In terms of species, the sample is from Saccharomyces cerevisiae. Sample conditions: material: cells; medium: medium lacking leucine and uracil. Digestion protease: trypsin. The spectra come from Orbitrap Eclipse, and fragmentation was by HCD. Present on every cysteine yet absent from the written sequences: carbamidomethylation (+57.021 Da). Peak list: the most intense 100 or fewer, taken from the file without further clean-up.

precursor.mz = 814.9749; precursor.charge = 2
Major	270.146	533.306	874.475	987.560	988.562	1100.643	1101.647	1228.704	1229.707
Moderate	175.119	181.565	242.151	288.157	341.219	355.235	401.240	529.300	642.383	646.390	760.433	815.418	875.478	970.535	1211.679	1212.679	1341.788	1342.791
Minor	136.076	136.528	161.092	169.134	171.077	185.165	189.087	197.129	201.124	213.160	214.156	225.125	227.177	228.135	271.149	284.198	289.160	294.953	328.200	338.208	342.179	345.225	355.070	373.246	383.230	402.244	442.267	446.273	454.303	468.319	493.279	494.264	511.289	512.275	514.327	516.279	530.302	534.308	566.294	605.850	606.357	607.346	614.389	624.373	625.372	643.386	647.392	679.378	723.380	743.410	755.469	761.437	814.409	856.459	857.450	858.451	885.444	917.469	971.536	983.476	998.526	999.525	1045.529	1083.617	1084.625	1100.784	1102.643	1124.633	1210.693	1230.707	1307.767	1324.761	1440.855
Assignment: STVIQLLNNISTK[Acetyl]R (near certain, 99%)
Molecular formula: C70H125N21O23
Theoretical neutral mass: 1627.9257 Da
Precursor error: +5.8 ppm
Backbone bonds with an ion: 12 of 13
Protein: Protein ARG5,6, mitochondrial (ARG5,6, Q01217)
Neutral mass: 1627.935 Da
Residues whose order the peaks leave open: S1-T2
Assigned peaks: y8 = 987.560 | y9 = 1100.643 | y7 = 874.475 | y10 = 1228.704 | b3-H2O = 270.146 | y10 isotope = 1229.707 | y4 = 533.306 | y9 isotope = 1101.647 | y8 isotope = 988.562 | b3 = 288.157 | y7 isotope = 875.478 | y6 = 760.433 | y11 = 1341.788 | int IQ = 242.151 | y10-NH3 = 1211.679 | b4 = 401.240 | y11 isotope = 1342.791 | y5 = 646.390 | b6 = 642.383 | b5 = 529.300 | y1 = 175.119 | int IQL = 355.235 | int VIQ = 341.219 | y10-NH3 isotope = 1212.679 | y8-NH3 = 970.535 | y3 = 446.273 | b6-H2O = 624.373 | y4 isotope = 534.308 | b2 = 189.087 | y9-NH3 = 1083.617 | b3-H2O isotope = 271.149 | b5-H2O = 511.289 | y7-NH3 = 857.450 | a4 = 373.246 | y6 isotope = 761.437 | y2 = 345.225 | int VI-CO = 185.165 | b2-H2O = 171.077 | y10-H2O²⁺ isotope = 606.357 | b4-H2O = 383.230 | y10-H2O²⁺ = 605.850 | int VIQL = 454.303 | y10-H2O = 1210.693 | int VI = 213.160 | y7-NH3 isotope = 858.451 | y9-NH3 isotope = 1084.625 | b4 isotope = 402.244 | y11-NH3 = 1324.761 | y8-NH3 isotope = 971.536 | int IQ-CO = 214.156 | y2-NH3 = 328.200 | y6-NH3 = 743.410 | int LN = 228.135 | y9 2nd isotope = 1102.643 | int LL = 227.177 | y5 isotope = 647.392 | b6 isotope = 643.386 | y12 = 1440.855 | int LNN = 342.179 | a2 = 161.092 | int TV = 201.124 | y10 2nd isotope = 1230.707 | y4-NH3 = 516.279 | a6 = 614.389 | int TVIQ = 442.267 | b5 isotope = 530.302 | b3 isotope = 289.160 | int IQLL = 468.319 | b6-H2O isotope = 625.372 | b5-NH3 = 512.275 | b7 = 755.469 | y7-H2O = 856.459